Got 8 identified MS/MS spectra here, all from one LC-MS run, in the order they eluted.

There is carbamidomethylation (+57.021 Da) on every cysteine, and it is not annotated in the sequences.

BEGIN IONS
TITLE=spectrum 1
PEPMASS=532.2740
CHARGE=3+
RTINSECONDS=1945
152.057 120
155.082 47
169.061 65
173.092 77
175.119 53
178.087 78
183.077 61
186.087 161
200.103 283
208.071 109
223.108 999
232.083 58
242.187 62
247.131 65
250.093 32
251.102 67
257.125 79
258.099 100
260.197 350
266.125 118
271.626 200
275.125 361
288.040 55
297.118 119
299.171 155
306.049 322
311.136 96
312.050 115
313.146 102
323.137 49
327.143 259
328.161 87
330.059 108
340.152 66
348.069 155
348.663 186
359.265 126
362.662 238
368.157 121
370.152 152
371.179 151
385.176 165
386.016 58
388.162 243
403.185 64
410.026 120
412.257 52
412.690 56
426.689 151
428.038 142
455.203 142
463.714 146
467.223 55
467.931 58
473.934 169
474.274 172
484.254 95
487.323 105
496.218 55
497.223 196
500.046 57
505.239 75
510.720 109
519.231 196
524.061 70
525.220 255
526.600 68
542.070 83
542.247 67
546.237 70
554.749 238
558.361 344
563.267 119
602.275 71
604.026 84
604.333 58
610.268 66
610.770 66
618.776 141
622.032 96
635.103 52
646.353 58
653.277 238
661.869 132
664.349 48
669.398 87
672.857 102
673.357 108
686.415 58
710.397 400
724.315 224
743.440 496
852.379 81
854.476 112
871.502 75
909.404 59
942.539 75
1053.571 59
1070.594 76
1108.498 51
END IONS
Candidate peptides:
  SYHHQAQGQAQVLK [confident]
Assigned peaks:
- 186.087: internal-QG
- 200.103: internal-QA
- 223.108: a2
- 242.187: y2-H2O
- 247.131: internal-HH-CO
- 251.102: b2
- 257.125: internal-AQG
- 260.197: y2
- 266.125: internal-HQ
- 275.125: internal-HH
- 299.171: internal-AQV
- 327.143: b5²⁺
- 328.161: internal-QAQ
- 359.265: y3
- 362.662: b6²⁺
- 370.152: b3-H2O
- 388.162: b3
- 403.185: internal-HHQ
- 412.257: internal-AQVL
- 426.689: b7²⁺
- 455.203: b8²⁺
- 487.323: y4
- 497.223: a4
- 510.720: b9-NH3²⁺
- 519.231: b9²⁺
- 525.220: b4
- 526.600: prec-NH3³⁺
- 546.237: b10-NH3²⁺
- 554.749: b10²⁺
- 558.361: y5
- 604.333: y11²⁺
- 610.268: b11-NH3²⁺
- 610.770: b11-NH3²⁺ iso1
- 618.776: b11²⁺
- 653.277: b5
- 664.349: y12-NH3²⁺
- 669.398: y6-NH3
- 672.857: y12²⁺
- 673.357: y12²⁺ iso1
- 686.415: y6
- 724.315: b6
- 743.440: y7
- 852.379: b7
- 854.476: y8-NH3
- 871.502: y8
- 909.404: b8
- 942.539: y9
- 1053.571: y10-NH3
- 1070.594: y10
- 1108.498: b10

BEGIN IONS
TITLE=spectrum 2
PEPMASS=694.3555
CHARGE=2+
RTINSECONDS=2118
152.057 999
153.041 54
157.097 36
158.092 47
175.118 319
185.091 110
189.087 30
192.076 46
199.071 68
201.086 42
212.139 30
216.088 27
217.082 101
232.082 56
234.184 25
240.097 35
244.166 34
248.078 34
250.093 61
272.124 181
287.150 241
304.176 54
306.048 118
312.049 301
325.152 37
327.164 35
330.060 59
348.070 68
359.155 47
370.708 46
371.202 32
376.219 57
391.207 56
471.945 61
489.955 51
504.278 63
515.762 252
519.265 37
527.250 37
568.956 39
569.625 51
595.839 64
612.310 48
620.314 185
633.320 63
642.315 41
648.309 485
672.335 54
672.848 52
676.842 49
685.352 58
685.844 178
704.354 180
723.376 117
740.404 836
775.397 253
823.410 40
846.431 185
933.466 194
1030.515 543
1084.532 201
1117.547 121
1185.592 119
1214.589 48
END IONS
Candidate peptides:
  FRSQEPPQTAAR [probable]
Assigned peaks:
- 158.092: y1-NH3
- 175.118: y1
- 287.150: b2-NH3
- 304.176: b2
- 327.164: internal-PQT
- 370.708: y7²⁺
- 391.207: b3
- 519.265: b4
- 612.310: y11-NH3²⁺
- 620.314: a5
- 648.309: b5
- 685.352: prec-H2O²⁺
- 685.844: prec-NH3²⁺
- 723.376: y7-NH3
- 740.404: y7
- 1084.532: y10

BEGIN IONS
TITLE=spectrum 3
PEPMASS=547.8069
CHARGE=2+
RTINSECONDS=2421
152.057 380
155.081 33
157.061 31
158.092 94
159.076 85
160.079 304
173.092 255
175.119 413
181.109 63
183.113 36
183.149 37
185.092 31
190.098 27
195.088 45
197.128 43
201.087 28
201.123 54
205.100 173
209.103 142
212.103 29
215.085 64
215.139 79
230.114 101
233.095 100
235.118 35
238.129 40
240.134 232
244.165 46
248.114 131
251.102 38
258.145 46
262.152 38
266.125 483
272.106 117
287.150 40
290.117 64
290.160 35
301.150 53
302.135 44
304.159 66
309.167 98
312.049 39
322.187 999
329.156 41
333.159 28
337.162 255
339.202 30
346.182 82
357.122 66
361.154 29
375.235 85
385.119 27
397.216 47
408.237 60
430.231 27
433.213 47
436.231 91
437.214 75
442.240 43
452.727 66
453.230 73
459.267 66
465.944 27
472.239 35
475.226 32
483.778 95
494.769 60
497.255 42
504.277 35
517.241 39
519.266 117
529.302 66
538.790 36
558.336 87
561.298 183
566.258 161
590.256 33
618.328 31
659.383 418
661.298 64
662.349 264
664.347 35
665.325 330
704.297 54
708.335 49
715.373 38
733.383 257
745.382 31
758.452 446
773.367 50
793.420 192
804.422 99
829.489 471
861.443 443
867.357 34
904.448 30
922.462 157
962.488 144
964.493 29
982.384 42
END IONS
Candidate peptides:
  AGHAVTVLGNR [confident]
Assigned peaks:
- 158.092: y1-NH3
- 175.119: y1
- 238.129: a3
- 248.114: b3-H2O
- 266.125: b3
- 309.167: a4
- 329.156: y3-NH3
- 337.162: b4
- 346.182: y3
- 408.237: a5
- 436.231: b5
- 442.240: y4-NH3
- 459.267: y4
- 483.778: y9²⁺
- 519.266: b6-H2O
- 558.336: y5
- 659.383: y6
- 758.452: y7
- 829.489: y8
Likely also present: TAEKVEDFR (2+, m/z 547.78): b2 173.092, b3 302.135, y2 322.187, b4 430.231, y3 437.214, b5 529.302, y4 566.258, y5 665.325, b7 773.367, y6 793.420, y7 922.462

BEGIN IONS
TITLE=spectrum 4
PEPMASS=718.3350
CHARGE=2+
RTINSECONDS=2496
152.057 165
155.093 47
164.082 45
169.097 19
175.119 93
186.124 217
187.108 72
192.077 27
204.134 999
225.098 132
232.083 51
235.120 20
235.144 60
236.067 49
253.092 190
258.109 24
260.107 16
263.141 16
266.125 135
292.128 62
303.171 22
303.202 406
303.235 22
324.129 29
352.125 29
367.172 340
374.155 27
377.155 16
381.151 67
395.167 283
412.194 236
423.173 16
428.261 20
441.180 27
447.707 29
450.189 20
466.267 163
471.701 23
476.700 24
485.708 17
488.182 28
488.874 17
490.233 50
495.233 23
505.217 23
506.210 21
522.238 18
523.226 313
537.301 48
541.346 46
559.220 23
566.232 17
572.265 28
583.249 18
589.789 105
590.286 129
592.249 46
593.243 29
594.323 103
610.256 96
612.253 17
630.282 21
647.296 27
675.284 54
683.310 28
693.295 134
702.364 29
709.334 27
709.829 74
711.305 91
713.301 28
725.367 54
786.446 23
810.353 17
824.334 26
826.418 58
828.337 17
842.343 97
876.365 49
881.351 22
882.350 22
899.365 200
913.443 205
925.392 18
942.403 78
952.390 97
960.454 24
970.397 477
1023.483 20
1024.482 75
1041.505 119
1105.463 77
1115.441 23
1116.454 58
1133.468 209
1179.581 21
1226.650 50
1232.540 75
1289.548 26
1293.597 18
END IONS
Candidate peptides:
  AADHQSTMGAYVGK [confident]
Assigned peaks:
- 186.124: y2-H2O
- 187.108: y2-NH3
- 204.134: y2
- 225.098: internal-DH-CO
- 235.144: internal-YV-CO
- 253.092: internal-DH
- 258.109: b3
- 260.107: internal-MGA
- 263.141: internal-YV
- 266.125: internal-HQ
- 292.128: internal-GAY
- 303.202: y3
- 324.129: internal-ADH
- 367.172: a4
- 377.155: b4-H2O
- 381.151: internal-DHQ
- 395.167: b4
- 423.173: internal-MGAY
- 441.180: b9-H2O²⁺
- 450.189: b9²⁺
- 466.267: y4
- 476.700: b10-H2O²⁺
- 485.708: b10²⁺
- 495.233: a5
- 505.217: b5-H2O
- 523.226: b5
- 537.301: y5
- 589.789: y11²⁺
- 590.286: y11²⁺ iso1
- 592.249: b6-H2O
- 594.323: y6
- 610.256: b6
- 647.296: y12²⁺
- 683.310: a7
- 693.295: b7-H2O
- 709.334: prec-H2O²⁺
- 709.829: prec-NH3²⁺
- 711.305: b7
- 725.367: y7
- 824.334: b8-H2O
- 826.418: y8
- 842.343: b8
- 881.351: b9-H2O
- 882.350: b9-NH3
- 899.365: b9
- 913.443: y9
- 942.403: a10
- 952.390: b10-H2O
- 970.397: b10
- 1023.483: y10-H2O
- 1024.482: y10-NH3
- 1041.505: y10
- 1115.441: b11-H2O
- 1116.454: b11-NH3
- 1133.468: b11
- 1232.540: b12
- 1289.548: b13
- 1293.597: y12

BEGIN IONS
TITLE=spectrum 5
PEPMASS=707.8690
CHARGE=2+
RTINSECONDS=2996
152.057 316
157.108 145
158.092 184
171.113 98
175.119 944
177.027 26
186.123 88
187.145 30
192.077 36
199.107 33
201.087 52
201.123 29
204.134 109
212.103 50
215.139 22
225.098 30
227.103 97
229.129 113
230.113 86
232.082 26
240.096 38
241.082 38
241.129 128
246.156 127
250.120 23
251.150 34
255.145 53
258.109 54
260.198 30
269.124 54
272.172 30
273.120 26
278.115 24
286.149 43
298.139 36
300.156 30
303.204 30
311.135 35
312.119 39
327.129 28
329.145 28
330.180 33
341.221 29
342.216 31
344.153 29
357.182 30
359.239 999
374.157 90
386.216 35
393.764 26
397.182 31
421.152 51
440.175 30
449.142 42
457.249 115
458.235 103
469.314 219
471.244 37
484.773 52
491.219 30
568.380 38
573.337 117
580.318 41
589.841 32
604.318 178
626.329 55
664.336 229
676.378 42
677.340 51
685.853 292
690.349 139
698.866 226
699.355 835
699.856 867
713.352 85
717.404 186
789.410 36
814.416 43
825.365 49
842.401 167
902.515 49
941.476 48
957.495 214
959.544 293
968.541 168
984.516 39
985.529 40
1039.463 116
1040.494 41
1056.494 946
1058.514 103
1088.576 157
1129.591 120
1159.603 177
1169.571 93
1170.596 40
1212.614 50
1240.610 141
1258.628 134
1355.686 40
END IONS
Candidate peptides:
  REATPASEVDIAR [confident]
Assigned peaks:
- 157.108: y1-H2O
- 158.092: y1-NH3
- 171.113: internal-TP-CO
- 175.119: y1
- 199.107: internal-TP
- 201.087: internal-EA
- 229.129: y2-NH3
- 246.156: y2
- 269.124: b2-NH3
- 286.149: b2
- 300.156: internal-DIA
- 342.216: y3-NH3
- 357.182: b3
- 359.239: y3
- 457.249: y4-NH3
- 458.235: b4
- 471.244: b9²⁺
- 573.337: y5
- 626.329: b6
- 698.866: prec-H2O²⁺
- 699.355: prec-NH3²⁺
- 699.856: prec-NH3²⁺ iso1
- 713.352: b7
- 789.410: y7
- 825.365: b8-NH3
- 842.401: b8
- 941.476: b9
- 957.495: y9
- 1039.463: b10-NH3
- 1056.494: b10
- 1129.591: y11
- 1169.571: b11
- 1212.614: a12
- 1240.610: b12
- 1258.628: y12
Likely also present: QEAEGGKLFANPR (2+, m/z 708.86): b2 258.109, y2 272.172, b3 329.145, y3 386.216, y5 604.318, y6 717.404, y8 902.515, y9 959.544

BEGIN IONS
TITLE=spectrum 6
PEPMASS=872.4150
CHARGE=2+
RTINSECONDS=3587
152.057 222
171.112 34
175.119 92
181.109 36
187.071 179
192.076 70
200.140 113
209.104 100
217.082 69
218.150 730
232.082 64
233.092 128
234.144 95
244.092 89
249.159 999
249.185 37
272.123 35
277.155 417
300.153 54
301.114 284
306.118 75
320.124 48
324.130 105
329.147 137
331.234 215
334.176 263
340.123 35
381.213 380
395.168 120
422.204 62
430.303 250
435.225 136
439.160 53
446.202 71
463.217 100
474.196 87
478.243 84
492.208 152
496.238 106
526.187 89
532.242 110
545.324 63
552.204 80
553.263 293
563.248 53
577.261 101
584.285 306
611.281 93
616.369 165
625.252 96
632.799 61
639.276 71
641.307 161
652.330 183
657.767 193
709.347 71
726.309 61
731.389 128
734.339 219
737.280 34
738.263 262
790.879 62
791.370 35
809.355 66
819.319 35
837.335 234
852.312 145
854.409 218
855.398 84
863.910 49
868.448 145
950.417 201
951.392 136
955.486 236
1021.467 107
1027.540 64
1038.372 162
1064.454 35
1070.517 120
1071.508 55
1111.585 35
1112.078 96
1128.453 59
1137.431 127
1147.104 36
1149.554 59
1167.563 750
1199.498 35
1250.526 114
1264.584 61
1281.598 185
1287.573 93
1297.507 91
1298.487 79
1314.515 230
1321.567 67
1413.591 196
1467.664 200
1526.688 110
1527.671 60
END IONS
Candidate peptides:
  YLGENPDSHDADVIAK [confident]
Assigned peaks:
- 171.112: internal-LG
- 187.071: internal-GE
- 200.140: y2-H2O
- 218.150: y2
- 244.092: internal-EN
- 249.159: a2
- 277.155: b2
- 300.153: internal-LGE
- 301.114: internal-GEN
- 324.130: internal-HDA
- 331.234: y3
- 334.176: b3
- 340.123: internal-DSH
- 430.303: y4
- 435.225: a4
- 439.160: internal-HDAD
- 463.217: b4
- 478.243: y9²⁺
- 545.324: y5
- 552.204: internal-PDSHD
- 577.261: b5
- 584.285: y11²⁺
- 616.369: y6
- 632.799: y12-NH3²⁺
- 641.307: y12²⁺
- 657.767: b12²⁺
- 731.389: y7
- 734.339: y14²⁺
- 790.879: y15²⁺
- 863.910: prec-NH3²⁺
- 868.448: y8
- 955.486: y9
- 1070.517: y10
- 1128.453: b10
- 1149.554: y11-H2O
- 1167.563: y11
- 1199.498: b11
- 1264.584: y12-NH3
- 1281.598: y12
- 1297.507: b12-NH3
- 1314.515: b12
- 1413.591: b13
- 1467.664: y14
- 1526.688: b14

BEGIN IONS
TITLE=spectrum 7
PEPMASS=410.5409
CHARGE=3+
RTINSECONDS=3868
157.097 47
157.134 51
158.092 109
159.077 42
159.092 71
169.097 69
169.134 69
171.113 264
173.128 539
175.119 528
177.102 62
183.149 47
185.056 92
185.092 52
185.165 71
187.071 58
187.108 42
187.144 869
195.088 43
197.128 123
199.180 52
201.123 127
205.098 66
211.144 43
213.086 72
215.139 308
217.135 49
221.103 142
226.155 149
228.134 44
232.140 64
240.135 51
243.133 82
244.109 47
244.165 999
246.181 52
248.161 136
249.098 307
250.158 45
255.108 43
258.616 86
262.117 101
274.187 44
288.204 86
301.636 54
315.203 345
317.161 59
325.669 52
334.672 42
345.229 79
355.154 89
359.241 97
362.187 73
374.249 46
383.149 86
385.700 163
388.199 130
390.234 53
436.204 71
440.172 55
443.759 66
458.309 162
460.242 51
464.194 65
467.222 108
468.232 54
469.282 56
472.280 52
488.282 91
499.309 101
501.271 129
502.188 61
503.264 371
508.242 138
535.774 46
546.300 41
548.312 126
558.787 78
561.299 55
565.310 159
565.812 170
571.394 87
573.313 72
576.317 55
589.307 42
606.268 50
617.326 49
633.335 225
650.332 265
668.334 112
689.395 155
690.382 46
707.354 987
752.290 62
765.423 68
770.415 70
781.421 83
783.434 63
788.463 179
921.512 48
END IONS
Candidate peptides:
  TLGGMHGWGSVK [confident]
Assigned peaks:
- 159.092: imm(W)
- 187.108: y4-NH3²⁺
- 187.144: a2
- 197.128: b2-H2O
- 215.139: b2
- 228.134: internal-LGG
- 244.165: a3
- 246.181: y2
- 315.203: y3-H2O
- 383.149: internal-GGMH
- 385.700: y7²⁺
- 390.234: y4
- 508.242: y10²⁺
- 576.317: y5
- 633.335: y6

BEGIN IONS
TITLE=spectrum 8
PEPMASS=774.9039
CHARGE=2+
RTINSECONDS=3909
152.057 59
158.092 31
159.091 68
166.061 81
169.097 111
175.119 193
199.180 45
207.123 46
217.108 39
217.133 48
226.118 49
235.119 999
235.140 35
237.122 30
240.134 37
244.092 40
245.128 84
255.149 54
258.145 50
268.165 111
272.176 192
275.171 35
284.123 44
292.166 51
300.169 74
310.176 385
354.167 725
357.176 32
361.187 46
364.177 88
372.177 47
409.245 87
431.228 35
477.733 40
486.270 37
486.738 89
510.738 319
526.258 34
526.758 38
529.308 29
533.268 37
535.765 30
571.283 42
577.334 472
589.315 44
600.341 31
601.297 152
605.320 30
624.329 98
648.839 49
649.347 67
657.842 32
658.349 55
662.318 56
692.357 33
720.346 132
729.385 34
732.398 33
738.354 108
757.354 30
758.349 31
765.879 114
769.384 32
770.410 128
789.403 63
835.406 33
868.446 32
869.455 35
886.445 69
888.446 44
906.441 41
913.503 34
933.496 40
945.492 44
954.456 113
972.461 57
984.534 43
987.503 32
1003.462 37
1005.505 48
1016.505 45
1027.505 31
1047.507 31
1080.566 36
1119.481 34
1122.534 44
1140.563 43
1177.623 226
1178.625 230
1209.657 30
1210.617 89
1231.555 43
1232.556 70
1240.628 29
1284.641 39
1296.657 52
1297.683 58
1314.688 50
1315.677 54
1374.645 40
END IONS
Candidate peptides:
  HPHPFLQDPAVYK [confident]
Assigned peaks:
- 169.097: internal-PA
- 207.123: a2
- 217.108: b2-H2O
- 217.133: internal-PF-CO
- 235.119: b2
- 244.092: internal-QD
- 245.128: internal-PF
- 268.165: internal-PAV
- 284.123: internal-DPA
- 292.166: y2-H2O
- 310.176: y2
- 354.167: b3-H2O
- 357.176: internal-LQD
- 372.177: b3
- 409.245: y3
- 431.228: internal-PAVY
- 477.733: b8-H2O²⁺
- 486.270: internal-PFLQ
- 486.738: b8²⁺
- 526.258: b9-H2O²⁺
- 526.758: b9-NH3²⁺
- 577.334: y5
- 589.315: y10²⁺
- 601.297: internal-PFLQD
- 648.839: y11-H2O²⁺
- 649.347: y11-H2O²⁺ iso1
- 657.842: y11²⁺
- 692.357: y6
- 729.385: b6
- 933.496: y8
- 954.456: b8-H2O
- 972.461: b8
- 1080.566: y9
- 1122.534: b10-H2O
- 1140.563: b10
- 1177.623: y10
- 1178.625: y10 iso1
- 1296.657: y11-H2O
- 1314.688: y11

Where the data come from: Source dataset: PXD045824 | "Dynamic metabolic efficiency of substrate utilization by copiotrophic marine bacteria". The study's record names Alteromonas macleodii and Ruegeria pomeroyi DSS-3. Recorded for this sample: strain: DSS-3; material: cells; medium: glucose + acetate. Peptides were produced with trypsin as the protease. The spectra were recorded on Orbitrap Fusion.